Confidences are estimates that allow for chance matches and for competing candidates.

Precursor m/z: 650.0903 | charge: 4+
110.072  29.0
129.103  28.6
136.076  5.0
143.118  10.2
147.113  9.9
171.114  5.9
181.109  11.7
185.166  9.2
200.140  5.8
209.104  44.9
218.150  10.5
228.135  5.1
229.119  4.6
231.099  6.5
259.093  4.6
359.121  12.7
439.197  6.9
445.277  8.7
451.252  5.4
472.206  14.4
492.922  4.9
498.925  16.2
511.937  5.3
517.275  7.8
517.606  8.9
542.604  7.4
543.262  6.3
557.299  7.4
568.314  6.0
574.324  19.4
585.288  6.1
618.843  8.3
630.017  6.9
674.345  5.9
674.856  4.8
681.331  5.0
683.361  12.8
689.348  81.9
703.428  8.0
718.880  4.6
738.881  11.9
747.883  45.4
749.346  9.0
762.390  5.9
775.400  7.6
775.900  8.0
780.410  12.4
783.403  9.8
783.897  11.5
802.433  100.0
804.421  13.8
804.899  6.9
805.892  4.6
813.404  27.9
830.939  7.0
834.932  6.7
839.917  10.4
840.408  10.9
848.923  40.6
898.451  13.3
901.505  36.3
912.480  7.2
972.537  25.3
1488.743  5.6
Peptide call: HATENKVKNLTEEMAVLDENIAK, almost certain, 99%
Formula: C110H185N31O39S; Monoisotopic mass: 2596.3167 Da; Precursor error: +5.9 ppm; Order not shown by the fragments: H1-A2, T3-E4, N5-K6, K8-L10, N20-I21
Peak annotations: 147.113 y1, 218.150 y2, 445.277 y4, 574.324 y5, 689.348 y6, 802.433 y7, 901.505 y8, 451.252 y8^2, 972.537 y9, 209.104 b2, 439.197 b4, 681.331 b6, 780.410 b7, 568.314 b10^2, 618.843 b11^2, 683.361 b12^2, 747.883 b13^2, 498.925 b13^3, 813.404 b14^2, 542.604 b14^3, 848.923 b15^2, 898.451 b16^2, 129.103 y1-H2O, 200.140 y2-H2O, 557.299 y5-NH3, 762.390 b7-H2O, 674.856 b12-NH3^2, 738.881 b13-H2O^2, 804.899 b14-NH3^2, 839.917 b15-H2O^2, 840.408 b15-NH3^2, 181.109 a2, 143.118 AV-CO internal, 171.114 AV internal, 228.135 NL internal, 229.119 LD internal, 231.099 TE internal, 259.093 EE internal, 359.121 DEN internal, 472.206 LDEN internal, 110.072 imm(H)

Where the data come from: The study's record names Anolis carolinensis and Pogona vitticeps. The sample: material: back skin. The protein sample was treated with trypsin for digestion. These are HCD spectra acquired on Orbitrap Exploris 480.